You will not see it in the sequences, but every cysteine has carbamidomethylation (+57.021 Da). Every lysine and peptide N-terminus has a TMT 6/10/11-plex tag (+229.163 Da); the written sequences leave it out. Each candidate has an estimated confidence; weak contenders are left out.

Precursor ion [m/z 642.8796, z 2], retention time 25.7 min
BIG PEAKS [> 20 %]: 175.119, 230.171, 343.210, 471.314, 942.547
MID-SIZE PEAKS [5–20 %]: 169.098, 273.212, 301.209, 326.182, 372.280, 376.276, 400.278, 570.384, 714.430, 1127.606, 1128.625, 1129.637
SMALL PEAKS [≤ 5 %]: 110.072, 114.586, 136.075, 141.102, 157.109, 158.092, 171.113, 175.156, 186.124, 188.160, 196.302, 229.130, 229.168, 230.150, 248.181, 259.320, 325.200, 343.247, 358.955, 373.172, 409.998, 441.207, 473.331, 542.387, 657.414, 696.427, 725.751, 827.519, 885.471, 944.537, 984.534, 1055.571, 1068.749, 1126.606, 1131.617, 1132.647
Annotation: 175.119 y1; 343.210 y3; 885.471 y9; 301.209 b1; 400.278 b2; 471.314 b3; 570.384 b4; 657.414 b5; 714.430 b6; 827.519 b7; 942.547 b8; 157.109 y1-H2O; 158.092 y1-NH3; 229.130 y2-NH3; 325.200 y3-H2O; 326.182 y3-NH3; 441.207 y4-NH3; 696.427 b6-H2O; 273.212 a1; 372.280 a2; 542.387 a4; 141.102 internal-PA-CO; 169.098 internal-PA; 171.113 internal-VA; 373.172 internal-SGLD; 230.171 whole tag
Peptide: AVAVSGLDPAR
P(correct): 0.99
Other candidates: none
Calculated monoisotopic mass: 1283.7400 Da | Error: +3.6 ppm | Intensity explained: 81% | Bonds covered: 9 of 10 | Protein's organism: Homo sapiens | Neutral mass: 1283.745 Da

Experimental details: The sample comes from Homo sapiens. Sample conditions: run type: fraction series; material: synovial tissue; mixed groups: rheumatoid arthritis pools and osteoarthritis pools; extract: high pH reversed-phase peptide fraction. The proteins underwent trypsin digestion. Peptides were fragmented with HCD and the spectra were recorded on Q Exactive.